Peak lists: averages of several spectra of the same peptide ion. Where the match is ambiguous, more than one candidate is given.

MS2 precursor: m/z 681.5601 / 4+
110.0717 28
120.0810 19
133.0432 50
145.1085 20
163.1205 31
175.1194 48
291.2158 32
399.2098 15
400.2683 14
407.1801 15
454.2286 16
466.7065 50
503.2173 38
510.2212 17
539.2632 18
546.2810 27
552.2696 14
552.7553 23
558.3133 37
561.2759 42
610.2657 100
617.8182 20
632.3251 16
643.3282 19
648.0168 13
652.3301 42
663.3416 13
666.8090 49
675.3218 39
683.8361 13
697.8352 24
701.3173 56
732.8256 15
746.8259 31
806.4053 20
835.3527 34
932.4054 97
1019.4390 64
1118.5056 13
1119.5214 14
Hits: {"(itraq4)-RSTS(ph)PHDVDLC(cam)LVSPC(cam)EFSHR": "leaning, 75%", "(itraq4)-RS(ph)TSPHDVDLC(cam)LVSPC(cam)EFSHR": "doubtful, 15%", "(itraq4)-RST(ph)SPHDVDLC(cam)LVSPC(cam)EFSHR": "doubtful, 5%"}
Protein: Microtubule-associated protein 1S (Map1s, Q8C052)
Interpreted peaks (first sequence):
- 110.0717: imm. H
- 120.0810: imm. F
- 133.0432: imm. C(cam)
- 145.1085: tag ion
- 175.1194: y1
- 399.2098: y3
- 407.1801: b9+++
- 454.2286: b7-H3PO4++
- 466.7065: y7++
- 503.2173: b7++
- 510.2212: y8++
- 546.2810: y4
- 552.7553: b8++
- 558.3133: b4-H3PO4
- 561.2759: b9-H3PO4++
- 610.2657: b9++
- 617.8182: b10-H3PO4++
- 666.8090: b10++
- 675.3218: y5
- 697.8352: b11-H3PO4++
- 746.8259: b11++
- 835.3527: y6
- 932.4054: y7
- 1019.4390: y8
- 1118.5056: y9
- 1119.5214: y9 isotope

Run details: This one is from Mus musculus. The experiment used HCD for fragmentation.